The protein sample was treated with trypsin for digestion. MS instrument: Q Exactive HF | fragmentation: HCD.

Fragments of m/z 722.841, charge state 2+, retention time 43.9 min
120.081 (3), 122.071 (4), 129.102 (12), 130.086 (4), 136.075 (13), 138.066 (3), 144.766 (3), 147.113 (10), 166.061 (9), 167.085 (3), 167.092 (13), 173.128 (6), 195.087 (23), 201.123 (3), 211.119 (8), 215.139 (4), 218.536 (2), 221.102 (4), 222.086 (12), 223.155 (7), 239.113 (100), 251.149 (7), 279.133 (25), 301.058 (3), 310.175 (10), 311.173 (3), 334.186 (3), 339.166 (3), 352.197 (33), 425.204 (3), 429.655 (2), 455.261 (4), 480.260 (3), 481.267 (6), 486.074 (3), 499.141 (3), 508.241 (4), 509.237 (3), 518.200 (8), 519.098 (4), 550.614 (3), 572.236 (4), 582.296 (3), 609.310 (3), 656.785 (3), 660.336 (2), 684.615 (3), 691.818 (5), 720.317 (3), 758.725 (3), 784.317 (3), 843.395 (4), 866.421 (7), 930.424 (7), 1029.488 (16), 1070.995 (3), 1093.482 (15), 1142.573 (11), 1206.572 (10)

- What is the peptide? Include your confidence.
  THIYSGTLM(ox)DYK (confidence 99%)

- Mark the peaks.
  y1-H2O 129.10
y1-NH3 130.09
Y immonium 136.08
y1 147.11
a2 211.12
int. TL 215.14
b2-H2O 221.10
int. HI-CO 223.16
b2 239.11
int. HI 251.15
y2 310.18
b3-H2O 334.19
b3 352.20
y3 425.20
y4-CH4SO 508.24
y4 572.24
y7 843.40
y8-CH4SO 866.42
y8 930.42
y9-CH4SO 1029.49
y9 1093.48
y10-CH4SO 1142.57
y10 1206.57

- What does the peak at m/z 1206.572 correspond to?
  m/z 1206.572 is labelled y10, which refers to the last 10 residues (IYSGTLMDYK), charge 1+.

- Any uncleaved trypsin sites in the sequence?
  Zero.